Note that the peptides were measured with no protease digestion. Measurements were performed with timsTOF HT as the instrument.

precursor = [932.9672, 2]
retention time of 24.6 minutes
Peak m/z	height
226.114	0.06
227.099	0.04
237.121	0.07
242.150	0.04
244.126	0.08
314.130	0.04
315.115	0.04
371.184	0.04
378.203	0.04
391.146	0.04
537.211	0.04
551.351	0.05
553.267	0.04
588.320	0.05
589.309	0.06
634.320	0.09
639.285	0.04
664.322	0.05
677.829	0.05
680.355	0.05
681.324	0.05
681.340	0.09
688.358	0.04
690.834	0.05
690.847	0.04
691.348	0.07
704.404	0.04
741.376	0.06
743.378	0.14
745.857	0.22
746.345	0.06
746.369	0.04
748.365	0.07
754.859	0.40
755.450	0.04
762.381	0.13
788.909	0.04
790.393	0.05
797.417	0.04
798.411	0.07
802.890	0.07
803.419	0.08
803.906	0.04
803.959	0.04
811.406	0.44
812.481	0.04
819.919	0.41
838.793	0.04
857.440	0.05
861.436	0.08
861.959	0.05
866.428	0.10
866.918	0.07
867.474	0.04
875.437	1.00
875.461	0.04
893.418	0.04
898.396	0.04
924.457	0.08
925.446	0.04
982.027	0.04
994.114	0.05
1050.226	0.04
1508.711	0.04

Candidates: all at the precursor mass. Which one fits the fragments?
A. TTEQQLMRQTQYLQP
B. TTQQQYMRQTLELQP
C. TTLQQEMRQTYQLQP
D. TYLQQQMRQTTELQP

The answer is TYLQQQMRQTTELQP, option D. Matched b and y fragment ions: 5 for A, 5 for B, 6 for C and 10 for D.

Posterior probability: 0.99
Fragment ions:
244.13	y2
688.36	y6
378.20	b3
634.32	b5
762.38	b6
893.42	b7
1508.71	b12
754.86	b12^2
811.41	b13^2
875.44	b14^2
227.10	y2-NH3
798.41	y7-H2O
681.34	b11-H2O^2
745.86	b12-H2O^2
746.35	b12-NH3^2
802.89	b13-NH3^2
866.43	b14-H2O^2
866.92	b14-NH3^2
237.12	a2
924.46	parent-NH3^2
242.15	int. LQ